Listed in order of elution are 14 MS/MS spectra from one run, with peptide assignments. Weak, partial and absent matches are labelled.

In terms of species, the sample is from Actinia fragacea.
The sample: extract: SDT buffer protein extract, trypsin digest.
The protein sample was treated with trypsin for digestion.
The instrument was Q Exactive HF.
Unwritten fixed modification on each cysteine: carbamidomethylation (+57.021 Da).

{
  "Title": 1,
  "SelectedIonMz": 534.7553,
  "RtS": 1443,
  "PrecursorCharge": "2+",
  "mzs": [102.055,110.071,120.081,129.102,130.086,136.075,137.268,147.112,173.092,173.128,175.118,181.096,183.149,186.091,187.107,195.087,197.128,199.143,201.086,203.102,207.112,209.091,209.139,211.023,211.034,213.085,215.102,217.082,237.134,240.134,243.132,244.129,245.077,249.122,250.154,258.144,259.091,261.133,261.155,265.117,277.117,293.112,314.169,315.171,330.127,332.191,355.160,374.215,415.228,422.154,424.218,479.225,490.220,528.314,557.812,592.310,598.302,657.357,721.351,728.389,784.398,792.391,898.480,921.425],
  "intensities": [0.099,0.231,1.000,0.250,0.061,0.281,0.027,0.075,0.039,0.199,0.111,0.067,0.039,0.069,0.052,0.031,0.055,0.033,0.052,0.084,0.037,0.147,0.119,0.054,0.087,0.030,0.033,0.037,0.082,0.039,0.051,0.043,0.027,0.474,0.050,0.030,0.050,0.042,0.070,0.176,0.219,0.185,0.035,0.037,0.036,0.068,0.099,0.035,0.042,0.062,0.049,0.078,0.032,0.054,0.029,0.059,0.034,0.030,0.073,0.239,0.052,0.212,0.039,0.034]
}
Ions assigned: 147.112 (y1), 261.155 (y2), 332.191 (y3), 479.225 (y4), 592.310 (y5), 721.351 (y6), 792.391 (y7), 921.425 (y8), 277.117 (b2), 129.102 (y1-H2O), 130.086 (y1-NH3), 244.129 (y2-NH3), 415.228 (y4-CH4SO), 528.314 (y5-CH4SO), 657.357 (y6-CH4SO), 728.389 (y7-CH4SO), 249.122 (a2), 314.169 (int AEL), 330.127 (int EAE), 102.055 (imm E), 120.081 (imm F)
Putative peptide: FEAELM[Oxidation]ANK
Est. probability: 99%
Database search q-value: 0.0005

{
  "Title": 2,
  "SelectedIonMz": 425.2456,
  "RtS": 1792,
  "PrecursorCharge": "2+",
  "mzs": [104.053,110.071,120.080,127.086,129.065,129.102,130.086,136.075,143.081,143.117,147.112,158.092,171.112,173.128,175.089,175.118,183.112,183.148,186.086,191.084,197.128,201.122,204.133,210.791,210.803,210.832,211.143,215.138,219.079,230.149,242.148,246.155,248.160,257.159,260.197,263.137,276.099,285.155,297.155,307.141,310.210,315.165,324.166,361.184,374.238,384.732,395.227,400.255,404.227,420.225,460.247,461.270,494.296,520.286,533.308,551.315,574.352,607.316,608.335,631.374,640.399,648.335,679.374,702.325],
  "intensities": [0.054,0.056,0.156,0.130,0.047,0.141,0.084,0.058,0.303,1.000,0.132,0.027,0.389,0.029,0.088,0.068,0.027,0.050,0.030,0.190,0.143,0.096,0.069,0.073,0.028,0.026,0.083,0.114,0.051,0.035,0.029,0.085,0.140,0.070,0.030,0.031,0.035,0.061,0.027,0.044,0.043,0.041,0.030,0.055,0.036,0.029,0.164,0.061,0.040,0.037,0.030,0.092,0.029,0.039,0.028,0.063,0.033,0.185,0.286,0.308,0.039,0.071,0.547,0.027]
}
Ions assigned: 147.112 (y1), 248.160 (y2), 395.227 (y3), 494.296 (y4), 551.315 (y5), 608.335 (y6), 679.374 (y7), 171.112 (b2), 242.148 (b3), 129.102 (y1-H2O), 130.086 (y1-NH3), 230.149 (y2-H2O), 533.308 (y5-H2O), 143.117 (a2), 129.065 (int AG), 186.086 (int AGG), 285.155 (int AGGV), 361.184 (int GGVF), 120.080 (imm F)
Putative peptide: GLAGGVFTK
Est. probability: 99%
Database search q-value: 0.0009

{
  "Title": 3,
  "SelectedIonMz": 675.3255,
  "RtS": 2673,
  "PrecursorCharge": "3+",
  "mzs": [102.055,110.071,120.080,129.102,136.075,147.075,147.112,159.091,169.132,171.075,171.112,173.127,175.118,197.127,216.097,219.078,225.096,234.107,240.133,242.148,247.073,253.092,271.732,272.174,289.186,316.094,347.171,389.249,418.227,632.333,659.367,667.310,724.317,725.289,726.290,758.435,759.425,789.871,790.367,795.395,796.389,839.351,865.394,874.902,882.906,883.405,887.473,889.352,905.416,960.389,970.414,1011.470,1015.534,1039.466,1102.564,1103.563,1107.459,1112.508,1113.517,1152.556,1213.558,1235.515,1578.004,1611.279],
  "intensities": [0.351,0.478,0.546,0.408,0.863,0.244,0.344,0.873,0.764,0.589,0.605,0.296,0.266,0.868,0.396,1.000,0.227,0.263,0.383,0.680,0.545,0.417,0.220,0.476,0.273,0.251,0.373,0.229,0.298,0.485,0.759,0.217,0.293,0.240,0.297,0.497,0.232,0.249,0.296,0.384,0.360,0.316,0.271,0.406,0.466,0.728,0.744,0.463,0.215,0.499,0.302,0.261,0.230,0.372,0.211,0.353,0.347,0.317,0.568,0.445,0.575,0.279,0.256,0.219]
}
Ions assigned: 175.118 (y1), 389.249 (y3), 632.333 (y5), 795.395 (y6), 1112.508 (y9), 1213.558 (y10), 789.871 (y13++), 882.906 (y14++), 1011.470 (b9), 667.310 (y11-NH3++), 724.317 (y12-H2O++), 240.133 (b3-H2O), 102.055 (imm E), 110.071 (imm H), 136.075 (imm Y), 159.091 (imm W), 790.367 (y13++ isotope), 883.405 (y14++ isotope), 1113.517 (y9 isotope)
Putative peptide: GSIWIDHTTTDYNETIR picked at isotope +2
Est. probability: 99%

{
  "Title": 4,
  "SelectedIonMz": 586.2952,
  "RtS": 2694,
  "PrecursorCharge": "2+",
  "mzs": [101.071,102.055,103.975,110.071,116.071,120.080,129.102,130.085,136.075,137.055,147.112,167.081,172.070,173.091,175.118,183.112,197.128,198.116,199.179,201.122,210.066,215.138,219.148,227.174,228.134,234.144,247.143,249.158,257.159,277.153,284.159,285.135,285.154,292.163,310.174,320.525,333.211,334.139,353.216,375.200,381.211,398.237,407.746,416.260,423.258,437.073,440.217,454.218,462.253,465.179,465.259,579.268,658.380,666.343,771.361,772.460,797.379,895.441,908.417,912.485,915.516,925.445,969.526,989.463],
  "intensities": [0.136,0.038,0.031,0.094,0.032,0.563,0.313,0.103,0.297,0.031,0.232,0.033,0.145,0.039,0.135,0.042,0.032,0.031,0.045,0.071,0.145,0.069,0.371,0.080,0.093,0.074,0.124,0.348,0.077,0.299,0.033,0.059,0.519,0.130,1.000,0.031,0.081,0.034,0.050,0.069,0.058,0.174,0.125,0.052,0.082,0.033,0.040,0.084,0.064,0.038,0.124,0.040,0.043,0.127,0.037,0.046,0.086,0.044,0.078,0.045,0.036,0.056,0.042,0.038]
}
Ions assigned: 147.112 (y1), 234.144 (y2), 333.211 (y3), 462.253 (y4), 666.343 (y6), 797.379 (y7), 925.445 (y8), 247.143 (b2), 375.200 (b3), 129.102 (y1-H2O), 130.085 (y1-NH3), 908.417 (y8-NH3), 454.218 (y8-H2O++), 219.148 (a2), 334.139 (int GFE), 465.179 (int MGFE), 101.071 (imm Q), 102.055 (imm E), 120.080 (imm F)
Putative peptide: FVQMGFEVSK
Est. probability: 99%
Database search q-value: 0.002

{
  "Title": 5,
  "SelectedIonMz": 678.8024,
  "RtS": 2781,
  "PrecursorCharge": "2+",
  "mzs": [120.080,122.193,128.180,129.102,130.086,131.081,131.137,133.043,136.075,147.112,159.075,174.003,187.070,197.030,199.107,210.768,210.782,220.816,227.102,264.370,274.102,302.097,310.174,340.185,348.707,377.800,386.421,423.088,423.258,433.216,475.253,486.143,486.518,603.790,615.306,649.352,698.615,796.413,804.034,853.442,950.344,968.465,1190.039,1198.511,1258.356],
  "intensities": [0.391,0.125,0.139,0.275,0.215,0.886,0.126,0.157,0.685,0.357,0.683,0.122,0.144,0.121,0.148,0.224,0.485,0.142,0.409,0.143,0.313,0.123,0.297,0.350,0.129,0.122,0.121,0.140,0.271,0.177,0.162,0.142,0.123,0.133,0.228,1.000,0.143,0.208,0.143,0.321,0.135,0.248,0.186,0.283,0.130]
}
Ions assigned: 147.112 (y1), 310.174 (y2), 649.352 (y5), 796.413 (y6), 853.442 (y7), 968.465 (y8), 1198.511 (y10), 159.075 (b2), 274.102 (b3), 129.102 (y1-H2O), 130.086 (y1-NH3), 486.143 (b5-H2O), 131.081 (a2), 187.070 (int AD), 302.097 (int ADD), 340.185 (int PE[Methyl]V), 120.080 (imm F), 136.075 (imm Y)
Putative peptide: SADDDGFPE[Methyl]VYK
Est. probability: 60%

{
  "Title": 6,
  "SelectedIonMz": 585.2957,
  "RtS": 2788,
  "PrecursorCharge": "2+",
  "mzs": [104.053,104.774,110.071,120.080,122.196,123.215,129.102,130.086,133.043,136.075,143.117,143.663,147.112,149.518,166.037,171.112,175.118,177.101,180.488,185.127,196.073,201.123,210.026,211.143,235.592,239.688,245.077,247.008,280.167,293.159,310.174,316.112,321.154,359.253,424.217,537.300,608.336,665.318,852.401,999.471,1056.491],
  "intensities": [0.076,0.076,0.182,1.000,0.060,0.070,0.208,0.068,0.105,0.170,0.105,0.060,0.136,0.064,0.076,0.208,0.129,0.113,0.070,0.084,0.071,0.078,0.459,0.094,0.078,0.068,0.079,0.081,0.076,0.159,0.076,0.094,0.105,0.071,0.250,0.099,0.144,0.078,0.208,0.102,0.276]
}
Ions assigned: 147.112 (y1), 310.174 (y2), 424.217 (y3), 537.300 (y4), 608.336 (y5), 852.401 (y7), 999.471 (y8), 1056.491 (y9), 171.112 (b2), 129.102 (y1-H2O), 130.086 (y1-NH3), 143.117 (a2), 185.127 (int AI), 245.077 (int DE), 316.112 (int DEA), 120.080 (imm F), 136.075 (imm Y)
Putative peptide: LGFDEAINYK
Est. probability: 99%
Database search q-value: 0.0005

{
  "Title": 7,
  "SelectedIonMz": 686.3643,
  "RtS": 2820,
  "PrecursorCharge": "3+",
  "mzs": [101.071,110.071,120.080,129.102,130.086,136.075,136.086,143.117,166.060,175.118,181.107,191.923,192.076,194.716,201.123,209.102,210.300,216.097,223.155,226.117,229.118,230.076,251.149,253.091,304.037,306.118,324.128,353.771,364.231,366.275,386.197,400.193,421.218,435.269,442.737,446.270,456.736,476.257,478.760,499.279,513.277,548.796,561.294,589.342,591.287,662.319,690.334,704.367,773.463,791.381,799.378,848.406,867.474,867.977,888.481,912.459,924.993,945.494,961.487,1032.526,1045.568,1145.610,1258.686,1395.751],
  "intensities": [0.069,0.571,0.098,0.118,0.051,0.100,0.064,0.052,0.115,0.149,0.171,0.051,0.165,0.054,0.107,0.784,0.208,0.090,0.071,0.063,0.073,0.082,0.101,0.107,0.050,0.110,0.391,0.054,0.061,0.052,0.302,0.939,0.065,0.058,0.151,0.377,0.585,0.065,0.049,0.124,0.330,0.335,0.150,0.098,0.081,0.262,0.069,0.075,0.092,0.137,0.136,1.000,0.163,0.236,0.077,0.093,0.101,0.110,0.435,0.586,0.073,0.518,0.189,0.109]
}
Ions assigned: 175.118 (y1), 446.270 (y4), 561.294 (y5), 690.334 (y6), 791.381 (y7), 848.406 (y8), 961.487 (y9), 1032.526 (y10), 1145.610 (y11), 1258.686 (y12), 1395.751 (y13), 867.474 (y16++), 924.993 (y17++), 209.102 (b2), 324.128 (b3), 662.319 (b6), 799.378 (b7), 400.193 (b7++), 912.459 (b8), 456.736 (b8++), 513.277 (b9++), 548.796 (b10++), 306.118 (b3-H2O), 181.107 (a2), 223.155 (int LH-CO), 226.117 (int PQ), 251.149 (int LH), 253.091 (int HD), 364.231 (int LHL), 435.269 (int HLLA), 476.257 (int PQLH), 589.342 (int PQLHL), 101.071 (imm Q), 110.071 (imm H), 867.977 (y16++ isotope)
Putative peptide: AHDPQLHLLAIGTEDGTLR
Est. probability: 99%
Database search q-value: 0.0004

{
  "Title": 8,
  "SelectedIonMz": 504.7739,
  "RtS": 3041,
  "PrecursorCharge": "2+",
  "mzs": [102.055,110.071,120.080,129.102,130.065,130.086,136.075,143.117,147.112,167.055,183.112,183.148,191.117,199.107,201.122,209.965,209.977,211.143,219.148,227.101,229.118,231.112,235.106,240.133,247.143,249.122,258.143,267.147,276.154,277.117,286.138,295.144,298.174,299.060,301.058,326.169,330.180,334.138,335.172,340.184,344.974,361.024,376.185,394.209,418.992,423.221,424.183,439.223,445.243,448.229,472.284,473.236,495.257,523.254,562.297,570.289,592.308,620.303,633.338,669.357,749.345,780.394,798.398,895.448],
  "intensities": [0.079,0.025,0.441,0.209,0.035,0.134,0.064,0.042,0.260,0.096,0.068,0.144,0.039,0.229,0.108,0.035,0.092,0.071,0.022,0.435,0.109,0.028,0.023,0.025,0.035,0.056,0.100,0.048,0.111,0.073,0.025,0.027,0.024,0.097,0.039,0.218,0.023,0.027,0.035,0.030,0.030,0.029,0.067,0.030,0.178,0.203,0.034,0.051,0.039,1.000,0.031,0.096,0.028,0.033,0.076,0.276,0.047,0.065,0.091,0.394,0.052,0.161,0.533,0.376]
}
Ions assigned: 147.112 (y1), 276.154 (y2), 423.221 (y3), 570.289 (y4), 669.357 (y5), 798.398 (y6), 895.448 (y7), 448.229 (y7++), 211.143 (b2), 340.184 (b3), 129.102 (y1-H2O), 130.086 (y1-NH3), 258.143 (y2-H2O), 780.394 (y6-H2O), 439.223 (y7-H2O++), 183.148 (a2), 199.107 (int PE-CO), 201.122 (int EV-CO), 219.148 (int VF-CO), 227.101 (int PE), 229.118 (int EV), 247.143 (int VF), 249.122 (int FE-CO), 267.147 (int FF-CO), 277.117 (int FE), 295.144 (int FF), 326.169 (int PEV), 376.185 (int EVF), 394.209 (int VFF), 424.183 (int FFE), 473.236 (int PEVF), 523.254 (int EVFF), 620.303 (int PEVFF), 749.345 (int PEVFFE), 102.055 (imm E), 120.080 (imm F)
Putative peptide: LPEVFFEK
Est. probability: 99%
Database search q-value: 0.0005

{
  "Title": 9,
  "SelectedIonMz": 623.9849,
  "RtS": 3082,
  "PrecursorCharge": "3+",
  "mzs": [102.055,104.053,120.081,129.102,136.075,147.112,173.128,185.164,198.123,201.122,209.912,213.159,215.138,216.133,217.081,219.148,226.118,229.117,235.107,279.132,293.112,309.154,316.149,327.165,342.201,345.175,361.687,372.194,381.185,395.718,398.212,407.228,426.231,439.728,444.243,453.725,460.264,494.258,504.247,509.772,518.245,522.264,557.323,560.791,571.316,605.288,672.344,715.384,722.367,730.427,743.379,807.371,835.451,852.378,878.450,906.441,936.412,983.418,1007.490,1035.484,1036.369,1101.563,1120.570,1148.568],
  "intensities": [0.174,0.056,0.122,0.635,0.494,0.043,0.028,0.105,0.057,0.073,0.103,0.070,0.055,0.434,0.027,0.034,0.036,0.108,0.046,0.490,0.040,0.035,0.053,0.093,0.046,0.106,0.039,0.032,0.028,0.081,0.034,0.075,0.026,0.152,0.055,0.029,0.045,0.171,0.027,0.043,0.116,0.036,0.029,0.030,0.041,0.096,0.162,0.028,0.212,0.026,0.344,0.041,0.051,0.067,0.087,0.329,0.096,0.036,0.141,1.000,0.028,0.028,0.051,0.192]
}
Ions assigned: 279.132 (y2), 407.228 (y3), 494.258 (y4), 722.367 (y6), 361.687 (y6++), 835.451 (y7), 460.264 (b4), 672.344 (b6), 743.379 (b7), 372.194 (b7++), 906.441 (b8), 453.725 (b8++), 1035.484 (b9), 518.245 (b9++), 1148.568 (b10), 605.288 (y5-H2O), 129.102 (a2), 715.384 (a7), 878.450 (a8), 1007.490 (a9), 1120.570 (a10), 185.164 (int IV-CO), 198.123 (int SK-H2O), 201.122 (int VE-CO), 213.159 (int IV), 216.133 (int SK), 217.081 (int ES), 229.117 (int VE), 235.107 (int AY), 293.112 (int YE), 316.149 (int VES), 327.165 (int ESK-H2O), 342.201 (int EIV), 345.175 (int ESK), 444.243 (int VESK), 102.055 (imm E), 120.081 (imm F), 136.075 (imm Y)
Putative peptide: VGFRPDAYEIVESKPY
Est. probability: 99%
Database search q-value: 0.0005

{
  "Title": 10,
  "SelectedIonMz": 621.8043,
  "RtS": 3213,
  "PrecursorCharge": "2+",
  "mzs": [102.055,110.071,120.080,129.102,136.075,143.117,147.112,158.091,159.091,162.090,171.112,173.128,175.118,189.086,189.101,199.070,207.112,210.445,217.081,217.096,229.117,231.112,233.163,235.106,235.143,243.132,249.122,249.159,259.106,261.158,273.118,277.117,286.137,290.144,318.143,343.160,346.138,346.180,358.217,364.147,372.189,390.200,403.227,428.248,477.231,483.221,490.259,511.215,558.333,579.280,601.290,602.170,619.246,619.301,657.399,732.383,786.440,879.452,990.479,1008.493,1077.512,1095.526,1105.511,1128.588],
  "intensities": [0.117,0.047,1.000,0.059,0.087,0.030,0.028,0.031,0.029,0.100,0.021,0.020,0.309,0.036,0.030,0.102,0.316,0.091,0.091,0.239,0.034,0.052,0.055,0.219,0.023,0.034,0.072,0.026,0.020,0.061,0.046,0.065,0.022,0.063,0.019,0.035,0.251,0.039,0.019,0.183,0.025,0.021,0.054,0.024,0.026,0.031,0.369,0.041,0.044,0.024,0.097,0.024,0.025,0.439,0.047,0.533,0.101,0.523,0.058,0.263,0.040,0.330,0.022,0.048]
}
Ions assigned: 175.118 (y1), 290.144 (y2), 403.227 (y3), 490.259 (y4), 619.301 (y5), 732.383 (y6), 879.452 (y7), 1008.493 (y8), 1095.526 (y9), 235.106 (b2), 364.147 (b3), 511.215 (b4), 158.091 (y1-NH3), 273.118 (y2-NH3), 601.290 (y5-H2O), 990.479 (y8-H2O), 1077.512 (y9-H2O), 217.096 (b2-H2O), 346.138 (b3-H2O), 207.112 (a2), 483.221 (a4), 189.086 (int SE-CO), 199.070 (int SE-H2O), 217.081 (int SE), 229.117 (int ID), 233.163 (int FL-CO), 243.132 (int LE), 249.122 (int EF-CO), 259.106 (int EF-H2O), 261.158 (int FL), 277.117 (int EF), 372.189 (int EFL-H2O), 390.200 (int EFL), 477.231 (int SEFL), 102.055 (imm E), 120.080 (imm F)
Putative peptide: FSEFLESIDR
Est. probability: 99%
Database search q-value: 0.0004

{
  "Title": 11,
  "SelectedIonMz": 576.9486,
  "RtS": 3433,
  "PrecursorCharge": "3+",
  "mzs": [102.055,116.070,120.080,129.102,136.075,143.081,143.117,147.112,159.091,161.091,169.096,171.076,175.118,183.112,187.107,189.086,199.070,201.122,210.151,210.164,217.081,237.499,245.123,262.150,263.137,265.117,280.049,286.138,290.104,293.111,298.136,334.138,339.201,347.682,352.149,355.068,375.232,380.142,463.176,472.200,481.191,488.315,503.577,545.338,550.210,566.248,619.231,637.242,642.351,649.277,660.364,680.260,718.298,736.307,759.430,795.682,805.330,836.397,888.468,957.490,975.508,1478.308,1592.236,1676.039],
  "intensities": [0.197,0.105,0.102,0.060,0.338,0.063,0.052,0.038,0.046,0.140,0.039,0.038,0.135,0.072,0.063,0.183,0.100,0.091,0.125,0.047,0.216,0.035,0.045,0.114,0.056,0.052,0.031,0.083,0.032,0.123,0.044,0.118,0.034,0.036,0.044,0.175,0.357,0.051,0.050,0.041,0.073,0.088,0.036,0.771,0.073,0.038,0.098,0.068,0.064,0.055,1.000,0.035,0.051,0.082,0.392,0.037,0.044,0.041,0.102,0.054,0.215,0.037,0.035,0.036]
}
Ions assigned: 175.118 (y1), 262.150 (y2), 375.232 (y3), 488.315 (y4), 545.338 (y5), 660.364 (y6), 759.430 (y7), 888.468 (y8), 975.508 (y9), 189.086 (b2), 352.149 (b3), 481.191 (b4), 245.123 (y2-NH3), 642.351 (y6-H2O), 957.490 (y9-H2O), 171.076 (b2-H2O), 334.138 (b3-H2O), 463.176 (b4-H2O), 550.210 (b5-H2O), 637.242 (b6-H2O), 736.307 (b7-H2O), 161.091 (a2), 169.096 (int SV-H2O), 183.112 (int LS-H2O), 187.107 (int SV), 199.070 (int ES-H2O), 201.122 (int LS), 217.081 (int ES), 265.117 (int TY), 286.138 (int DGL), 293.111 (int YE), 380.142 (int YES), 102.055 (imm E), 136.075 (imm Y)
Putative peptide: STYESSVSEVDGLLSR
Est. probability: 99%
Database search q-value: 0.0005

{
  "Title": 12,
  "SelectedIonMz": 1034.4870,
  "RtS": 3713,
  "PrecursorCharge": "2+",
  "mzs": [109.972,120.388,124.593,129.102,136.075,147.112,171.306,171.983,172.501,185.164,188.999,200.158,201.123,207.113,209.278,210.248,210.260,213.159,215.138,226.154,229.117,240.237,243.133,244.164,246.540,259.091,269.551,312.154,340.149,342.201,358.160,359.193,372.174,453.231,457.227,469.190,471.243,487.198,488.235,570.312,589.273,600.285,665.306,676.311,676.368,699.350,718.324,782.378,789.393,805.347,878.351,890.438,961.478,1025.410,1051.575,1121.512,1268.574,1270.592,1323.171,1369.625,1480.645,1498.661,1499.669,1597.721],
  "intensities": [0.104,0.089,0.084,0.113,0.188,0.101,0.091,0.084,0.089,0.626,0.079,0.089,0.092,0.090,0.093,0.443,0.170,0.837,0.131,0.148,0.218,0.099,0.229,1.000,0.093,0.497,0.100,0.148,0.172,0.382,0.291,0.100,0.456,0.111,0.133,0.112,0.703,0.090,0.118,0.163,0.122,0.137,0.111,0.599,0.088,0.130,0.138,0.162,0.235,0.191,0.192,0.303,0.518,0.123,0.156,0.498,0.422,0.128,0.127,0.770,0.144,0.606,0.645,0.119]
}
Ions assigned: nothing assigned
Putative peptide: no reliable match

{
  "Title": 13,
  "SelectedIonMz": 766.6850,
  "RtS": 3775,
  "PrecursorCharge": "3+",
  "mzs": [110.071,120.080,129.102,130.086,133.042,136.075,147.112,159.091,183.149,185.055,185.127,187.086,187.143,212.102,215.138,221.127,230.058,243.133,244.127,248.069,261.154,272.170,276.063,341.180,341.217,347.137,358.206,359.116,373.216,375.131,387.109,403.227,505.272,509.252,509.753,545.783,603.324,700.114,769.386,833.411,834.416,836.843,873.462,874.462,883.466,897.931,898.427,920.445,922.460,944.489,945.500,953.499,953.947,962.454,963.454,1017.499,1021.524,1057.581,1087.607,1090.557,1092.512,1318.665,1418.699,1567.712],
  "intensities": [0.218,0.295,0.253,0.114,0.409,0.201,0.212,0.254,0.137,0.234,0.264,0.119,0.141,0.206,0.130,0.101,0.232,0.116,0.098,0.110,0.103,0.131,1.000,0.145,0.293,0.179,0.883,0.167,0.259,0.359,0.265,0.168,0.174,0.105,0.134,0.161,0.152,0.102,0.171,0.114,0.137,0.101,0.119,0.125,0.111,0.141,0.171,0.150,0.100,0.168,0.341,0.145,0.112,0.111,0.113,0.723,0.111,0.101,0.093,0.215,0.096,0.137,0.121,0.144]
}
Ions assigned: nothing assigned
Putative peptide: not identified

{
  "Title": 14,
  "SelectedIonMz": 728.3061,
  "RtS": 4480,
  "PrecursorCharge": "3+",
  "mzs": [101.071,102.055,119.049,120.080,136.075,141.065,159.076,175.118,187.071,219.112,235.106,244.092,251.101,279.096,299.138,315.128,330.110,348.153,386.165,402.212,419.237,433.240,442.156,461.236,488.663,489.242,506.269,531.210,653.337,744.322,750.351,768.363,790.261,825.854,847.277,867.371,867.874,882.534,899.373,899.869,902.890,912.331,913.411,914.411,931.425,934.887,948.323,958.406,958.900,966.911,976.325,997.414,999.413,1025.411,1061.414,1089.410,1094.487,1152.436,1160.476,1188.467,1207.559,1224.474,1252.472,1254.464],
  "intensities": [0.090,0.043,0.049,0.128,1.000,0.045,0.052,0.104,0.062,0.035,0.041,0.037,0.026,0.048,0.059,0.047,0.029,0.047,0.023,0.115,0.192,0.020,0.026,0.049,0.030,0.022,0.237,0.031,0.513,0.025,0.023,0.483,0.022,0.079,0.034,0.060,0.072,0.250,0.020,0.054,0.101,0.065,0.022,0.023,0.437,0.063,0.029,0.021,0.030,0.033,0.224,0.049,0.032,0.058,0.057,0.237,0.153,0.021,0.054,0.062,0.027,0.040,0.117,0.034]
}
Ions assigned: 175.118 (y1), 419.237 (y3), 506.269 (y4), 653.337 (y5), 768.363 (y6), 931.425 (y7), 1094.487 (y8), 1207.559 (y9), 744.322 (y11++), 825.854 (y12++), 899.373 (y13++), 934.887 (y14++), 187.071 (b2), 315.128 (b3), 386.165 (b4), 976.325 (b8), 1089.410 (b9), 1252.472 (b10), 402.212 (y3-NH3), 489.242 (y4-NH3), 750.351 (y6-H2O), 913.411 (y7-H2O), 867.371 (y13-CH4SO++), 902.890 (y14-CH4SO++), 912.331 (b8-CH4SO), 1025.411 (b9-CH4SO), 1188.467 (b10-CH4SO), 159.076 (a2), 1061.414 (a9), 1224.474 (a10), 235.106 (int FS), 244.092 (int DQ), 251.101 (int YD-CO), 279.096 (int YD), 442.156 (int YYD), 101.071 (imm Q), 102.055 (imm E), 120.080 (imm F), 136.075 (imm Y), 867.874 (y13-CH4SO++ isotope), 914.411 (y7-H2O isotope)
Putative peptide: ADQAM[Oxidation]YEELYYDFSPFR with a sodium ion in place of a proton (+21.982 Da); the site is not settled
Est. probability: 90%